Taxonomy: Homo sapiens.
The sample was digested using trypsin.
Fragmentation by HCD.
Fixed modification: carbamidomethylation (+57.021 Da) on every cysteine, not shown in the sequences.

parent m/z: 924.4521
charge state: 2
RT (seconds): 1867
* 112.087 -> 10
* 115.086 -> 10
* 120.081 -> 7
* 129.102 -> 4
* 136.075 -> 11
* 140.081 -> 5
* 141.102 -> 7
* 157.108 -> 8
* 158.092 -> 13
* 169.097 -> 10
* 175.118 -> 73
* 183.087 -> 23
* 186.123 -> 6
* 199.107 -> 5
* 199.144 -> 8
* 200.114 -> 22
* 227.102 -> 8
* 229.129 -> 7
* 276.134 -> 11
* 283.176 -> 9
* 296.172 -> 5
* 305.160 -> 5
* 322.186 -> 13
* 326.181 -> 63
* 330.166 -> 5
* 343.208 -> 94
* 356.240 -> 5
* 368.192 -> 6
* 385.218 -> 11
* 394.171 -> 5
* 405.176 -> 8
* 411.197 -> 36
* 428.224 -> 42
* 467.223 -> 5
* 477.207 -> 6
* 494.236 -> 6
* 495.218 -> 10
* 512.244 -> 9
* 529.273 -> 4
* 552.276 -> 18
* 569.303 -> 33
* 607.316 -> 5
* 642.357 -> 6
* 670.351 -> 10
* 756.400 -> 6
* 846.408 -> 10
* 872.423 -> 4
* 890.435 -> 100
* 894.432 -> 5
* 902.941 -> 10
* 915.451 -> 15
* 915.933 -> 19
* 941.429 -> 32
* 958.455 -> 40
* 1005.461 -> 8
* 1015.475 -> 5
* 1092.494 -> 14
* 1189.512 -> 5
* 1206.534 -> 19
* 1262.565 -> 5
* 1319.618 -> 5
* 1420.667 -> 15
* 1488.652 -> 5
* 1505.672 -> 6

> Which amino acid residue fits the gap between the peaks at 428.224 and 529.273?
Measured gap 101.049 versus residue mass 101.048: a match to threonine (T).

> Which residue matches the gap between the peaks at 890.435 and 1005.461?
The gap amounts to 115.026; the matching residue is aspartate (D) at residue mass 115.027.

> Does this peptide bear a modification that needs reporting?
Yes, carbamylation on the N-terminus.

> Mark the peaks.
- imm. R-NH3, 112.087
- imm. Y, 136.075
- int. PA-CO, 141.102
- y1-H2O+, 157.108
- y1-NH3+, 158.092
- int. PA, 169.097
- y1+, 175.118
- int. TP, 199.107
- b1+, 200.114
- int. PE, 227.102
- y2-NH3+, 229.129
- b2-NH3+, 296.172
- y3-NH3+, 326.181
- int. IDT, 330.166
- y3+, 343.208
- b3-NH3+, 411.197
- b3+, 428.224
- b4-NH3+, 512.244
- b4+, 529.273
- y5-NH3+, 552.276
- y5+, 569.303
- b5+, 642.357
- y6+, 670.351
- b6+, 756.400
- y8-H2O+, 872.423
- y8+, 890.435
- prec-NH3++, 915.933
- b8-NH3+, 941.429
- b8+, 958.455
- y9+, 1005.461
- b9+, 1015.475
- y10+, 1092.494
- y11-NH3+, 1189.512
- y11+, 1206.534
- b11-NH3+, 1262.565
- y12+, 1319.618
- y13+, 1420.667
- b13-NH3+, 1488.652
- b13+, 1505.672

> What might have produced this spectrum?
- [Carbamyl]-RIDTLNSDGYTPEPAR - 99%

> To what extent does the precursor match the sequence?
Taking 924.4478 as the calculated m/z, the error equals +4.7 ppm.

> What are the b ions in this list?
b1, b3, b4, b5, b6, b8, b9 and b13.